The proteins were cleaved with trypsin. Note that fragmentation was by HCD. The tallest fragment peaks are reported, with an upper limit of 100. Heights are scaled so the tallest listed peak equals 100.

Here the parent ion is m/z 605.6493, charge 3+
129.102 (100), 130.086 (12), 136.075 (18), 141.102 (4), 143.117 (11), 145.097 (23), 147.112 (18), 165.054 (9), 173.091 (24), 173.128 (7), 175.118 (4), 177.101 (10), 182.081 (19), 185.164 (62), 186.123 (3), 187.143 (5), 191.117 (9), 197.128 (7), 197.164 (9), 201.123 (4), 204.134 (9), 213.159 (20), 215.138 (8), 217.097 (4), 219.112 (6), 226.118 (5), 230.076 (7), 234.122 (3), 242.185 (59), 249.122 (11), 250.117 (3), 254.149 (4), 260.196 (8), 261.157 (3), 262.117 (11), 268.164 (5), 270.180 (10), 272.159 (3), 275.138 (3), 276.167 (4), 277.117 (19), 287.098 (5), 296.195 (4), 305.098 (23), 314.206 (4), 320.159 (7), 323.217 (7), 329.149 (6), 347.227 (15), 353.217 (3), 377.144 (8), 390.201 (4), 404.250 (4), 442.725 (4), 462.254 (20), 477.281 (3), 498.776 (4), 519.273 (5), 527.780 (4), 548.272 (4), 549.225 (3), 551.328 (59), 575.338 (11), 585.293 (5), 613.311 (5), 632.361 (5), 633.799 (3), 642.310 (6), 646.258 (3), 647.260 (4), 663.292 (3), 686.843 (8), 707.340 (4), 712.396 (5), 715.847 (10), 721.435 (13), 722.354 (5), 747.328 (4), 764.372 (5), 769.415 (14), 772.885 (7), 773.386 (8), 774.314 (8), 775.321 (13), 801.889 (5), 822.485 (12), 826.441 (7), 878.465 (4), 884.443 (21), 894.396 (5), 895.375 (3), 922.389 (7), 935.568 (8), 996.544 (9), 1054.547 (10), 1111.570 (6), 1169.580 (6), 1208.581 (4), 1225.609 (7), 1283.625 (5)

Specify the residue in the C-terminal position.
It is lysine (K).

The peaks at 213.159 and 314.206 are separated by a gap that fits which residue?
Observed difference: 101.047. Matching residue: threonine (T). Residue mass: 101.048.

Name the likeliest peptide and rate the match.
- VITAFNDDLNHLDSLK	99%

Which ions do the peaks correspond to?
mz,ion
129.102,y1-H2O+
130.086,y1-NH3+
147.112,y1+
185.164,a2+
213.159,b2+
242.185,y2-H2O+
260.196,y2+
296.195,b3-H2O+
314.206,b3+
320.159,internal TAF
347.227,y3+
377.144,internal FND
462.254,y4+
527.780,y9++
575.338,y5+
585.293,y10++
633.799,y11-NH3++
642.310,y11++
707.340,y12-NH3++
712.396,y6+
715.847,y12++
801.889,y14++
826.441,y7+
1054.547,y9+
1169.580,y10+
1283.625,y11+

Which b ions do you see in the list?
b2 and b3.

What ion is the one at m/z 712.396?
You are looking at y6+ at m/z 712.396, which corresponds to the last 6 residues (HLDSLK), charge 1+.

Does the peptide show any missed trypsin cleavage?
Count: 0.

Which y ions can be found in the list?
y1, y2, y3, y4, y5, y6, y7, y9, y10, y11, y12 and y14.